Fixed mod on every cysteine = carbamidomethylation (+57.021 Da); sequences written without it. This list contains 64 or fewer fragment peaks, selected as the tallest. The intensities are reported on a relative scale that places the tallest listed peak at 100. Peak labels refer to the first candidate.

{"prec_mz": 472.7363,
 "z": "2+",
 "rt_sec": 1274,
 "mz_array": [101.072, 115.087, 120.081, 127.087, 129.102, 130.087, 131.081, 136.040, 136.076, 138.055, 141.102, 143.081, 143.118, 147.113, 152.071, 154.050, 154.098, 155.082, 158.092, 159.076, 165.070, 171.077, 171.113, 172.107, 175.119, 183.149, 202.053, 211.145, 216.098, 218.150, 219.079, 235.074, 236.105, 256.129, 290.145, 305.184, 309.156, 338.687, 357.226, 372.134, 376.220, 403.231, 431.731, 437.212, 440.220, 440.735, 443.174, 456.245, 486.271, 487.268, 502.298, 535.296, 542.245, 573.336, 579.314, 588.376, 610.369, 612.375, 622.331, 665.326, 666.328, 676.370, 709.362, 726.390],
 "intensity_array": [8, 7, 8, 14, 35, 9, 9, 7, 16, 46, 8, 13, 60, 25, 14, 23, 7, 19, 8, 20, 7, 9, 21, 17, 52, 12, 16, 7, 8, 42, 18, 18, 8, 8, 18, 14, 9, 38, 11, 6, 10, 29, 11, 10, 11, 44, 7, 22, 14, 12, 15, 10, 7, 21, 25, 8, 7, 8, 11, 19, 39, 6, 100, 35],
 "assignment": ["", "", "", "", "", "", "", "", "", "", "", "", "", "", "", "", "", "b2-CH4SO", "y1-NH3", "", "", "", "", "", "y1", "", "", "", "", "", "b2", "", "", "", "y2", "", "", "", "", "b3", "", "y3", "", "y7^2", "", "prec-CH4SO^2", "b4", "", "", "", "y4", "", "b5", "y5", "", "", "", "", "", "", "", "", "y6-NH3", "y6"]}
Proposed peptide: AM[Oxidation]H[Oxidation]AVIDR 90%
PTMs: oxidation on M2 and oxidation on H3; Precursor mass error: +3.7 ppm; From protein: Ribulose bisphosphate carboxylase large chain (rbcL, P06292); Location: 296-303; Measured neutral mass: 943.458 Da; Residues whose order the peaks leave open: none

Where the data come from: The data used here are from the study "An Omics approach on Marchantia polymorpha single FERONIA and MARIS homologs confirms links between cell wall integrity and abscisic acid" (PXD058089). Material from Marchantia polymorpha was analysed. Sample details: run type: fraction series; material: thallus with rhizoids; pooled conditions: Tak-1, Tak-2, Mpfer-1, Mpmri-1; extract: strong cation exchange fractionation; fraction: SCX fraction 6. Protease for the digest: trypsin. Instrument and fragmentation method: Q Exactive Plus, HCD.